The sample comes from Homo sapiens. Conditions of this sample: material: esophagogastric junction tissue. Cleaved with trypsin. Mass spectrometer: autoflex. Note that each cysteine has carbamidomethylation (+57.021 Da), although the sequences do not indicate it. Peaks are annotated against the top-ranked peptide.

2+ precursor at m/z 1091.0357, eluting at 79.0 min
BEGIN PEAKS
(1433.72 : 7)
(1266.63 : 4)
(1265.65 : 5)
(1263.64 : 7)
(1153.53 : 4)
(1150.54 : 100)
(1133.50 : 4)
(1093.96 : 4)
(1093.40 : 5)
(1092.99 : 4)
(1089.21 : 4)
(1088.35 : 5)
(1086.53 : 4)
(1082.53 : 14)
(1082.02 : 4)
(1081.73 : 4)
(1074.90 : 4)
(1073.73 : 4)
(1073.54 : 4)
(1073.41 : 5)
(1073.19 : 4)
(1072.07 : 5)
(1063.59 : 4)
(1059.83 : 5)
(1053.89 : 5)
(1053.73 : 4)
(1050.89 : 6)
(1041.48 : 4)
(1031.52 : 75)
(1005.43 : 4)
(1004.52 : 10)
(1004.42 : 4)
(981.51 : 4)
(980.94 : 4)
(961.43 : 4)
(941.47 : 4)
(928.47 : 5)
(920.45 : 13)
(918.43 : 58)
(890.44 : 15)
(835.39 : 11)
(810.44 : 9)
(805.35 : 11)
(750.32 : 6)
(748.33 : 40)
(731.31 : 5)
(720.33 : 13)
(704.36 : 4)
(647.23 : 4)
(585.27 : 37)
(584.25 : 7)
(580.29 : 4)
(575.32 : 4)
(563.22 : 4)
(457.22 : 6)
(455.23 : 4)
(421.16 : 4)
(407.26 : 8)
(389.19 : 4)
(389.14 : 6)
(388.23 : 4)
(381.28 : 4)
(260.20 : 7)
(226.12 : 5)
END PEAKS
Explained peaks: 260.20 (y2) | 389.14 (internal MEQ) | 407.26 (y3) | 584.25 (internal PEEDI) | 585.27 (b5) | 720.33 (a6) | 731.31 (b6-NH3) | 748.33 (b6) | 805.35 (b7) | 890.44 (a8) | 918.43 (b8) | 1031.52 (b9) | 1082.02 (precursor-H2O++) | 1150.54 (y9) | 1433.72 (y12)
Call: PVMEQYGLIPEEDICFIK (prob. 90%)
PTMs: only the fixed ones
Theoretical neutral mass: 2180.0534 Da
Explained intensity: 61%
Bond coverage: 7 of 17
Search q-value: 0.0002
Precursor neutral mass: 2180.057 Da